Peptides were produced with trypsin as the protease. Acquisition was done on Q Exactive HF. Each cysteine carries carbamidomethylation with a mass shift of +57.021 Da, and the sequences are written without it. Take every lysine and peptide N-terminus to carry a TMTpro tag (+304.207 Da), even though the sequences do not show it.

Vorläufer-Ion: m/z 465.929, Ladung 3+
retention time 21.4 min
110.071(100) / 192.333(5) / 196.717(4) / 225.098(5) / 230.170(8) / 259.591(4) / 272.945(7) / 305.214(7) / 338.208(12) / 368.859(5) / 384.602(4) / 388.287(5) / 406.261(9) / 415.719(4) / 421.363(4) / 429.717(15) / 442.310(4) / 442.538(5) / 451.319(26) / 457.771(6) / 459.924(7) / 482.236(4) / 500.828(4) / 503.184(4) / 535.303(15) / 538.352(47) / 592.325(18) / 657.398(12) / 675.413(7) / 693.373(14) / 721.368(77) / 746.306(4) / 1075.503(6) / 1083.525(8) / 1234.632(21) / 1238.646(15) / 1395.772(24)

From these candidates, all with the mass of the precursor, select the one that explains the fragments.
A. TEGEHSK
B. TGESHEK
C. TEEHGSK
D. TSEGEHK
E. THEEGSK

Choose A, TEGEHSK. b and y ions matched: 9 for A, 3 for B, 5 for C, 2 for D and 4 for E.

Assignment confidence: 99%
Marked peaks:
- 110.071: imm(H)
- 225.098: internal HS
- 305.214: intact tag
- 338.208: y3^2
- 406.261: b1
- 429.717: b5^2
- 451.319: y1
- 459.924: precursor-H2O^3
- 535.303: b2
- 538.352: y2
- 592.325: b3
- 657.398: y3-H2O
- 675.413: y3
- 693.373: a4
- 721.368: b4
- 1395.772: precursor